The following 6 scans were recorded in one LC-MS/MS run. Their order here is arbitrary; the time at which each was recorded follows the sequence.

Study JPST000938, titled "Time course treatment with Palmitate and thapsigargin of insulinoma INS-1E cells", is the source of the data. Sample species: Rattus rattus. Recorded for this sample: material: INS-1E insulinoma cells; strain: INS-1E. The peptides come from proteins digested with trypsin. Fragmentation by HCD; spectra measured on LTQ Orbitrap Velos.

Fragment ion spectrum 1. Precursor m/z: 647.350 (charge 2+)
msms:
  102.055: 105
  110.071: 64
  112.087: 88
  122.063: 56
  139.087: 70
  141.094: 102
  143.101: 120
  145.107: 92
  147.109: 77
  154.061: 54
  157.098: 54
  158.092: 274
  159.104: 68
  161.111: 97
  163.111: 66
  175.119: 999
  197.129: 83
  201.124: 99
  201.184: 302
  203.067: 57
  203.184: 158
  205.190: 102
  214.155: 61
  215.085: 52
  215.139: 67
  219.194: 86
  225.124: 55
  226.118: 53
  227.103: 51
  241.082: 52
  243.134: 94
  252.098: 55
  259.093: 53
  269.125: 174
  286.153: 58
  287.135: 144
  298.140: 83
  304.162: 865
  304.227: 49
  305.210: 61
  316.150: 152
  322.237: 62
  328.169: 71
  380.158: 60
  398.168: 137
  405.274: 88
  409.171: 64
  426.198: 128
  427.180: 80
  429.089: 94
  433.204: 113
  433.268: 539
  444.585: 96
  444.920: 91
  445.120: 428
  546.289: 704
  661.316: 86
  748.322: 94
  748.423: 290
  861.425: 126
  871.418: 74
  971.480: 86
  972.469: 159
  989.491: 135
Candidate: (itraq8)-QLSDIEER (very high)
Peak labels: 102.06 Imm-E, 112.09 Imm-R-NH3, 158.09 y1-NH3, 175.12 y1, 201.12 internal LS, 203.07 internal SD, 215.14 internal IE-CO, 225.12 internal IE-H2O, 241.08 internal EE-H2O, 243.13 internal IE, 259.09 internal EE, 286.15 y2-H2O, 287.14 y2-NH3, 298.14 internal LSD-H2O, 304.16 y2, 305.21 whole tag, 316.15 internal LSD, 405.27 a1, 433.20 y3, 433.27 b1, 546.29 y4, 661.32 y5, 861.43 y7
Elution time: 32.4 minutes

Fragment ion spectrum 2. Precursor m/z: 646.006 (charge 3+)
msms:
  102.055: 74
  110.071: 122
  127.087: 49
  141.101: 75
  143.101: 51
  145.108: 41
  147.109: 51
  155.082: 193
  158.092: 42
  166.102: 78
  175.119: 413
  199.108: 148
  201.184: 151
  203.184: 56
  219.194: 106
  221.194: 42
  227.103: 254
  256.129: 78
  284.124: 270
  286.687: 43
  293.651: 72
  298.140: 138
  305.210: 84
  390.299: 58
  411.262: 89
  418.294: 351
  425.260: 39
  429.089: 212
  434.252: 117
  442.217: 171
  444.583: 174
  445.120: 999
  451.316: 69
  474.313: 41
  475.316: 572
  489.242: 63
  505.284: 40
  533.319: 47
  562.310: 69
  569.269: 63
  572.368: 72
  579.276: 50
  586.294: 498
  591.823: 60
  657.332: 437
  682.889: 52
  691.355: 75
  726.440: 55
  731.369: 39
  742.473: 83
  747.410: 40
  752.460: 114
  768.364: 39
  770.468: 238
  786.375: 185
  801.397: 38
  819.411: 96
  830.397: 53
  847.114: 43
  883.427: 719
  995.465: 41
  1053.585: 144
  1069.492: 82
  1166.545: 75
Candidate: (itraq8)-LGPPTPGEPEAPAQDR (very high)
Peak labels: 102.06 Imm-E, 127.09 internal GP-CO, 155.08 internal GP, 158.09 y1-NH3, 175.12 y1, 199.11 internal PT, 227.10 internal EP, 256.13 internal TPG, 284.12 internal PGE, 293.65 y5 2+, 298.14 internal PEA, 305.21 whole tag, 390.30 a1, 418.29 b1, 442.22 y8 2+, 475.32 b2, 489.24 y4, 569.27 y5-NH3, 572.37 b3, 579.28 internal PPTPGE, 586.29 y5, 657.33 y6, 742.47 a5, 752.46 b5-H2O, 768.36 y7-H2O, 770.47 b5, 786.38 y7, 883.43 y8, 1053.59 b8, 1069.49 y10, 1166.55 y11
Elution time: 35.5 minutes

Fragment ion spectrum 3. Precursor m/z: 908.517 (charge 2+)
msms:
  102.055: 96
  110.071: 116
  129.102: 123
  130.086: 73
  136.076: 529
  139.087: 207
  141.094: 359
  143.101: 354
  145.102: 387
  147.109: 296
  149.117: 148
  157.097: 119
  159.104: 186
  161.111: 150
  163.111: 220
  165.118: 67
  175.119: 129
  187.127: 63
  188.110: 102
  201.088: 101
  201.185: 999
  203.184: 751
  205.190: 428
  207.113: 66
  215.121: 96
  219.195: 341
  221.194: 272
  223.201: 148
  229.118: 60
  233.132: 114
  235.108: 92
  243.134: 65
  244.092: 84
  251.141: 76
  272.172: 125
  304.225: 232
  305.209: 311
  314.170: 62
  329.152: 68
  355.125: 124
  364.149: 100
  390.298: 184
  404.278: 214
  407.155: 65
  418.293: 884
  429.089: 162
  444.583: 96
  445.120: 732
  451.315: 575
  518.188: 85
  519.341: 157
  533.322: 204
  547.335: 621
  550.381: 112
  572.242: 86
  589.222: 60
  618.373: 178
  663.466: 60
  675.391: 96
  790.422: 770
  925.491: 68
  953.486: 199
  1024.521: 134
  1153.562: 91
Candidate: (itraq8)-LEAGDYAELVK(itraq8) (very high)
Peak labels: 102.06 Imm-E, 136.08 Imm-Y, 244.09 internal AGD, 305.21 whole tag, 314.17 internal AEL, 364.15 internal YAE, 390.30 a1, 407.16 internal AGDY, 418.29 b1, 451.32 y1, 519.34 a2, 547.34 b2, 550.38 y2, 618.37 b3, 663.47 y3, 675.39 b4, 790.42 b5, 925.49 a6, 953.49 b6, 1024.52 b7, 1153.56 b8
Elution time: 49.5 minutes

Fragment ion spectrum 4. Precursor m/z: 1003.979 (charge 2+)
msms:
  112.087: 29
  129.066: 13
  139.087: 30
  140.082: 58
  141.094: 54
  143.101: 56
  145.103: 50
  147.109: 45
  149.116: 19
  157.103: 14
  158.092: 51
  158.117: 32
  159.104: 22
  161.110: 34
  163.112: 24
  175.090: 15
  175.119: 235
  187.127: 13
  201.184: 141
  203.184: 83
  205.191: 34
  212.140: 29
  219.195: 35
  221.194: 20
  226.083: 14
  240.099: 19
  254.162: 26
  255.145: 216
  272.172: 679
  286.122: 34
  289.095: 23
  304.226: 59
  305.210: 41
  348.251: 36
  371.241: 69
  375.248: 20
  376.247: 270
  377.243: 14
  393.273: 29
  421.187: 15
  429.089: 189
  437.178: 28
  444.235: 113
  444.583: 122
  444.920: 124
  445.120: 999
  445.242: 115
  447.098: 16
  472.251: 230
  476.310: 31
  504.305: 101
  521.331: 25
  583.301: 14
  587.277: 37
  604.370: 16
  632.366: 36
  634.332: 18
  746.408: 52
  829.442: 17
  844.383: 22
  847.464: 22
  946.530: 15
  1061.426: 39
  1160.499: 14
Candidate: (itraq8)-AQQNTVGC(cam)GAEDAEPR (very high)
Peak labels: 112.09 Imm-R-NH3, 129.07 internal GA, 158.09 y1-NH3, 175.12 y1, 254.16 y2-H2O, 255.15 y2-NH3, 272.17 y2, 289.10 internal C(cam)GA, 305.21 whole tag, 348.25 a1, 376.25 b1, 472.25 y4, 476.31 a2, 504.31 b2, 587.28 y5, 604.37 a3, 632.37 b3, 746.41 b4, 829.44 b5-H2O, 844.38 y8, 847.46 b5, 946.53 b6, 1061.43 y10, 1160.50 y11
Elution time: 14.6 minutes

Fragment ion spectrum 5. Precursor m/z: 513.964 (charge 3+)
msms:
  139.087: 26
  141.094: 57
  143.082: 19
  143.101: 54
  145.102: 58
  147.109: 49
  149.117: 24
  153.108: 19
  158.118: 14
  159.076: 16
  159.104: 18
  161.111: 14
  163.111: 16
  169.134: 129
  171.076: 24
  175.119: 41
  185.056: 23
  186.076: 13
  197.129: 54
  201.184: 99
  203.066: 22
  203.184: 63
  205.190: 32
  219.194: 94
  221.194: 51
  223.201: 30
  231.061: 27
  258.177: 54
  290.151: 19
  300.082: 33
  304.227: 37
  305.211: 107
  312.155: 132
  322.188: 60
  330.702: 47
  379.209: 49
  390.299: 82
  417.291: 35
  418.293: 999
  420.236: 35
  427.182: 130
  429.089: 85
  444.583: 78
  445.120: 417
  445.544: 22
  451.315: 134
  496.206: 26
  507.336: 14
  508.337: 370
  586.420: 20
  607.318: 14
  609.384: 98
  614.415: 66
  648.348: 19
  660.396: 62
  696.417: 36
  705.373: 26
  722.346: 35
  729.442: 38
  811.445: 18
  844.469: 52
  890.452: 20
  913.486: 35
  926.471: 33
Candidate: (itraq8)-LPVDDSTGK(itraq8) (very high)
Peak labels: 159.08 internal TG, 169.13 internal PV-CO, 185.06 internal DS-H2O, 197.13 internal PV, 203.07 internal DS, 231.06 internal DD, 305.21 whole tag, 312.16 internal PVD, 390.30 a1, 418.29 b1, 427.18 internal PVDD, 451.32 y1, 508.34 y2, 586.42 a3, 609.38 y3, 614.42 b3, 696.42 y4, 729.44 b4, 811.45 y5, 844.47 b5, 913.49 b6-H2O, 926.47 y6
Elution time: 33.6 minutes

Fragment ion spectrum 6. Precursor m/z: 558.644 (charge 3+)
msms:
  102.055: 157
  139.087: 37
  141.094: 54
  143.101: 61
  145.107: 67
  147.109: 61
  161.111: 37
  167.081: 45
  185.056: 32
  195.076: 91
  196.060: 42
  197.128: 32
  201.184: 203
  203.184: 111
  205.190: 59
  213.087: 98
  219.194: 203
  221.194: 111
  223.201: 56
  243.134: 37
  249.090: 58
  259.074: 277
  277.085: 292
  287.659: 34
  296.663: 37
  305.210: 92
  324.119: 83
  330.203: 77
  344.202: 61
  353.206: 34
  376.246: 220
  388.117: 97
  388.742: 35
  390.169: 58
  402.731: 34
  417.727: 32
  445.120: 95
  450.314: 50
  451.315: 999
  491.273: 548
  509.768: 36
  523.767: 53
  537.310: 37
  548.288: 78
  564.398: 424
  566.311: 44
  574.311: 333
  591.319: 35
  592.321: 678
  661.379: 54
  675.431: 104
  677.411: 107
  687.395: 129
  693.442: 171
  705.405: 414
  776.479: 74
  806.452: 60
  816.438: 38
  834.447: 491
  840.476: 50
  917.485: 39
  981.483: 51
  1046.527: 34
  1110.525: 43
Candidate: (itraq8)-ADTLEM(ox)ELK(itraq8) (very high)
Peak labels: 102.06 Imm-E, 243.13 internal LE, 249.09 internal EM(ox)-CO, 259.07 internal EM(ox)-H2O, 277.09 internal EM(ox), 305.21 whole tag, 376.25 b1, 390.17 internal LEM(ox), 451.32 y1, 491.27 b2, 537.31 precursor-CH4SO 3+, 564.40 y2, 574.31 b3-H2O, 592.32 b3, 675.43 y3-H2O, 677.41 a4, 687.40 b4-H2O, 693.44 y3, 705.41 b4, 776.48 y4-CH4SO, 806.45 a5, 816.44 b5-H2O, 834.45 b5, 840.48 y4, 917.49 b6-CH4SO, 981.48 b6, 1046.53 b7-CH4SO, 1110.53 b7
Elution time: 44.7 minutes